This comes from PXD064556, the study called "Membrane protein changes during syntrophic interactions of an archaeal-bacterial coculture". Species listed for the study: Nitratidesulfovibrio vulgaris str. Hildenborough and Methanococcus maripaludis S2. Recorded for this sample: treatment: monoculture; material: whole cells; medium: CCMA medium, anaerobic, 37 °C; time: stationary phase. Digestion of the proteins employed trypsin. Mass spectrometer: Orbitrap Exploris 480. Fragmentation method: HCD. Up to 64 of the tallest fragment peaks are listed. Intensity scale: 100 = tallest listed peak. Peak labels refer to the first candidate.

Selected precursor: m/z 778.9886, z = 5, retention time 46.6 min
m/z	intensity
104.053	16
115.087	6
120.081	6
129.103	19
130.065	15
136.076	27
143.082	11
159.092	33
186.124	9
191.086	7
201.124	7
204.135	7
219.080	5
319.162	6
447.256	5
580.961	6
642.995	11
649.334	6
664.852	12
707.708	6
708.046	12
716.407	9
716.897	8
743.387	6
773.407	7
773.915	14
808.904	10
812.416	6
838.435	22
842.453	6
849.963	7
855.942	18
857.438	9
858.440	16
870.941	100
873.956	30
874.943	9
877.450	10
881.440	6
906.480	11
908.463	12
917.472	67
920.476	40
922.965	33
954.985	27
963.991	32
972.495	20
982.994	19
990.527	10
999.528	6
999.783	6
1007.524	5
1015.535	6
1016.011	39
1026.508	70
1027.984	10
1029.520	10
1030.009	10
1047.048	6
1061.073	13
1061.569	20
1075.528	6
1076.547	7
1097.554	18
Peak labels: 204.135 y2 +GK, 319.162 y3 +D, 447.256 y4 +K, 649.334 y6 +MA, 877.450 y8 +VE, 990.527 y9 +I, 716.407 y13++, 773.915 y14++ +D, 838.435 y15++ +E, 873.956 y16++ +A, 917.472 y17++ +S, 982.994 y18++ +M, 1026.508 y19++ +S, 999.528 b10, 664.852 b13++ +TEV, 870.941 b16++ +PEW, 580.961 b16+++, 920.476 b17++ +V, 963.991 b18++ +S, 642.995 b18+++, 1029.520 b19++ +M, 129.103 y1-H2O, 186.124 y2-H2O, 908.463 y17-H2O++, 954.985 b18-H2O++, 191.086 internal SM-CO, 219.080 internal SM, 104.053 imm. M, 159.092 imm. W
First choice: GSSGSTRPLRTEVPEWVSMSAEDIEAKIVEMAKDGK - probable, 90%
Molecular formula: C165H272N46O58S2; Cleavages seen: 16 of 35; Species: Methanococcus maripaludis; Residues whose order the peaks leave open: G1-R10, T11-V13, P14-W16, I24-K27, V29-E30, M31-A32, G35-K36